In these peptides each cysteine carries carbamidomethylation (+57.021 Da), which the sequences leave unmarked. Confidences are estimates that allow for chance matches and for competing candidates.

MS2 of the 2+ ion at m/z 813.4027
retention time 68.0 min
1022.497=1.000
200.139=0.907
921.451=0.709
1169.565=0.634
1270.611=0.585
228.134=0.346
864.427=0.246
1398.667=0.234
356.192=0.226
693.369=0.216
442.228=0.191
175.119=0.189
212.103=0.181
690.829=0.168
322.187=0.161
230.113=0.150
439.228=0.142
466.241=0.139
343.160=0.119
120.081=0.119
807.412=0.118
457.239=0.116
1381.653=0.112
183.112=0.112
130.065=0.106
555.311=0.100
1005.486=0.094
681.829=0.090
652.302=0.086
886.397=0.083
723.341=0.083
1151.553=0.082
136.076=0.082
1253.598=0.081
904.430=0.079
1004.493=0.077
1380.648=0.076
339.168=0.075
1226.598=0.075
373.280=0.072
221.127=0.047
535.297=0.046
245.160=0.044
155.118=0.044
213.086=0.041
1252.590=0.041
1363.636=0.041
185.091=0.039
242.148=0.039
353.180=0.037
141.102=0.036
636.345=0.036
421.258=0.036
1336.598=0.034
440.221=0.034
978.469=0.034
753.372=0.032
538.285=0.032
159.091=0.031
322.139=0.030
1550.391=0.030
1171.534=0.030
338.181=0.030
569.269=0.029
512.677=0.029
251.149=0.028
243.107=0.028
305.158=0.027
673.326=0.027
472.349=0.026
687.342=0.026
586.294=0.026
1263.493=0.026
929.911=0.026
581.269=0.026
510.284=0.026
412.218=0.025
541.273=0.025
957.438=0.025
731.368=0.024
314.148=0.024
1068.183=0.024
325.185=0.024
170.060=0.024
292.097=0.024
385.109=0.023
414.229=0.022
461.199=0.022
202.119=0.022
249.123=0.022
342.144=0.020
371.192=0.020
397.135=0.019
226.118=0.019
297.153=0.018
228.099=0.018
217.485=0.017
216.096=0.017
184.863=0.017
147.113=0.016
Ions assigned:
imm F	120.081
y1	175.119
a2	200.139
internal QT-CO	202.119
internal QT-H2O	212.103
internal TN	216.096
internal TF-CO	221.127
b2	228.134
internal QT	230.113
internal IQ	242.148
internal TF	249.123
y2-NH3	305.158
y2	322.187
b3-H2O	338.181
b3-NH3	339.168
b3	356.192
y3	421.258
b4-H2O	439.228
b4	457.239
y4	535.297
b5-H2O	586.294
y5	636.345
b6-H2O	687.342
y13-H2O(2+)	690.829
y6	693.369
y7	807.412
y8	864.427
y9-NH3	904.430
y9	921.451
y10-H2O	1004.493
y10	1022.497
y11-H2O	1151.553
y11	1169.565
y12-NH3	1253.598
y12	1270.611
y13-NH3	1381.653
y13	1398.667
Assignment: NIQTFTGGNGTNVFR
ID confidence: confident, 99%
Close rivals: none found
Chemical formula: C70H108N22O23
Monoisotopic mass: 1624.7958 Da
Backbone bonds with an ion: 13 of 14
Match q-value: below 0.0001
Source protein: Uncharacterized GTP-binding protein YGR210C (YGR210C, P42942)
Protein's organism: Saccharomyces cerevisiae
Measured neutral mass: 1624.791 Da
Residues the ladder does not order: N1-I2

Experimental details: organism=Saccharomyces cerevisiae. Benchmark study testing how statistical analysis affects the detection of differentially abundant proteins in label-free LC-MS/MS. Four samples with a constant yeast tryptic digest background were spiked with six proteins at different known amounts, and each sample was analysed in three acquisitions. This project holds the OpenMS analysis exported to mzTab. Experimental condition: strain: S288c (ATCC 204508); material: tryptic digest of whole cells with spiked-in protein digests; spike-in mixture: sample 1. Cleaved with trypsin. Acquisition details: instrument Q Exactive, fragmentation HCD.